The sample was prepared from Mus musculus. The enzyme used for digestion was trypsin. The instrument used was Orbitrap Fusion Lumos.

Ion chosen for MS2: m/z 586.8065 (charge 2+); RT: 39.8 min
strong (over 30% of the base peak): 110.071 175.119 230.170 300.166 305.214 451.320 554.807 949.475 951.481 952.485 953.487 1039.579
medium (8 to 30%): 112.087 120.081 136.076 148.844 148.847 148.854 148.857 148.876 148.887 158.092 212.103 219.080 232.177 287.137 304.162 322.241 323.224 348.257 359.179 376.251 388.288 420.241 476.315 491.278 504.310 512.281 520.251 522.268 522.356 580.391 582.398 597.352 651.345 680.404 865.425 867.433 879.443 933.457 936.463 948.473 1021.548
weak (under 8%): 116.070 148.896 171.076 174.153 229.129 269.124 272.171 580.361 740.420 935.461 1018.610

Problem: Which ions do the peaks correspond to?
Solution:
175.119 → y1
304.162 → y2
522.268 → y4
376.251 → b1
504.310 → b2
651.345 → b3
158.092 → y1-NH3
287.137 → y2-NH3
348.257 → a1
476.315 → a2
554.807 → precursor-CH4SO++
112.087 → immonium R-NH3
120.081 → immonium F
305.214 → cleaved tag

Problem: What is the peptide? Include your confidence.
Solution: [+304.2071]-AQM[+15.9949]FAER
Reliability: 95%
Alternatives: n/a

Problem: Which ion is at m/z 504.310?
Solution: The m/z 504.310 peak is b2, meaning the first 2 residues (AQ), charge 1+.

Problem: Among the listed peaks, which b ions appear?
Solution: b1, b2 and b3.

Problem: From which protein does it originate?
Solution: Probable ATP-dependent RNA helicase DDX27 (Ddx27, Q921N6), residues 673 to 679.

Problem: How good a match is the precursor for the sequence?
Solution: Taking 586.8063 as the calculated m/z, the error equals +0.4 ppm.